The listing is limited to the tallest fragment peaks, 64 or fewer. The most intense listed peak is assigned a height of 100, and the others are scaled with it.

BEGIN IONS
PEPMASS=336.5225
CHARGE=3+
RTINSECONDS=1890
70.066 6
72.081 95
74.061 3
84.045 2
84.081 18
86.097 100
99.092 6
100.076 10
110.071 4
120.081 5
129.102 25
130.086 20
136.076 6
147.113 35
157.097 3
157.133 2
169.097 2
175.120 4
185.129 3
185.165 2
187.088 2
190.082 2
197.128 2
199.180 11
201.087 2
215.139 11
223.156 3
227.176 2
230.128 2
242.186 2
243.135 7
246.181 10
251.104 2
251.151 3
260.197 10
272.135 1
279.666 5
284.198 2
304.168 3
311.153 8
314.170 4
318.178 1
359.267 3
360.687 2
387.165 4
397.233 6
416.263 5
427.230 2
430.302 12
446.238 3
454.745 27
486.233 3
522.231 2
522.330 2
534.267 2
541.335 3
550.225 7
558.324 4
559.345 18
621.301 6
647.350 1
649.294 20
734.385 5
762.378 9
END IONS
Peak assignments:
y1	147.113
y1²⁺	74.061
y2	260.197
y3	359.267
y4	522.330
y6²⁺	397.233
y7²⁺	454.745
b4	486.233
b5	649.294
y1-H2O	129.102
y1-NH3	130.086
y2-H2O	242.186
y7-NH3²⁺	446.238
a5	621.301
internal DR	272.135
internal DRD	387.165
internal RDYV	534.267
internal DRDY	550.225
imm(V)	72.081
imm(K-NH3)	84.081
imm(L/I)	86.097
imm(Y)	136.076
Candidates, best first:
  VDRDYVLK, probability 0.99
Modifications: none
Elemental formula: C45H74N12O14
Bonds covered: 6 of 7
From protein: Protein HTATIP2 (HTATIP2, A0AAA9SZM8)
Protein positions: 180-187
Organism: Bos taurus
Measured neutral mass: 1006.546 Da
Residues whose order the peaks leave open: R3-D4

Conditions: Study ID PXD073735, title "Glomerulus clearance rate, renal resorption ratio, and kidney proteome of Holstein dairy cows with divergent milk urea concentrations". Sample organism: Bos taurus. Experimental condition: strain: German Holstein; material: kidney cortex and medulla; medium: total mixed ration, 15% crude protein. The digesting enzyme was trypsin. Spectra were acquired on Q Exactive HF.